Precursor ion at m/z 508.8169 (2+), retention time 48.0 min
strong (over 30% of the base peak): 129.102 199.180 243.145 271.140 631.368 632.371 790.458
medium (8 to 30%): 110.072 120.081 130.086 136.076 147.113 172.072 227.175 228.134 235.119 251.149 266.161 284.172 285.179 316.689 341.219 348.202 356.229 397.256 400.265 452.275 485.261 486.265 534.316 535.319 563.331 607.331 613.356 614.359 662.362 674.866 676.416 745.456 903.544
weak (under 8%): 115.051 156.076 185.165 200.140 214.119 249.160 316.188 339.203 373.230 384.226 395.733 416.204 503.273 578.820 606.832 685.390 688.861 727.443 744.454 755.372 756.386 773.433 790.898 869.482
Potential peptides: {"ILNLYPRK": 0.99}
Theoretical neutral mass: 1015.6179 Da | Precursor error: +1.4 ppm | Share of listed intensity explained: 32% | Cleavages seen: 6 of 7 | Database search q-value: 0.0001 | Protein: Dihydropyrimidinase-related protein 5 (Dpysl5, Q9EQF6) | Measured neutral mass: 1015.619 Da | Order taken from the database: P6-R7
Fragment assignments:
y(1)-H2O 129.102
y(1)-NH3 130.086
imm Y 136.076
y(1) 147.113
a(2) 199.180
b(2) 227.175
b(3) 341.219
y(6)++ 395.733
y(3) 400.265
y(7)++ 452.275
y(4) 563.331
y(5) 676.416
y(6)-NH3 773.433
y(6) 790.458
y(7) 903.544

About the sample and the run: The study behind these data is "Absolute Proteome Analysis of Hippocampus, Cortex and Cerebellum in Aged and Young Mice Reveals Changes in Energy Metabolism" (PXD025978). Biological source: Mus musculus. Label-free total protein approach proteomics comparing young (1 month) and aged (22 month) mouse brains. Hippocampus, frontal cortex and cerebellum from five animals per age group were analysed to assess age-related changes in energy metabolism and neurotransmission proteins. Brain regions lysed in SDS; MED FASP digestion with LysC then trypsin without cysteine alkylation; LC-MS/MS on Q Exactive HF; MaxQuant analysis with total protein approach quantification. Sample details: strain: C57BL/10J; extract: SDS lysate, MED FASP LysC and trypsin digest. The peptides result from digestion with trypsin. The measurements used Q Exactive HF as the mass spectrometer and HCD for fragmentation.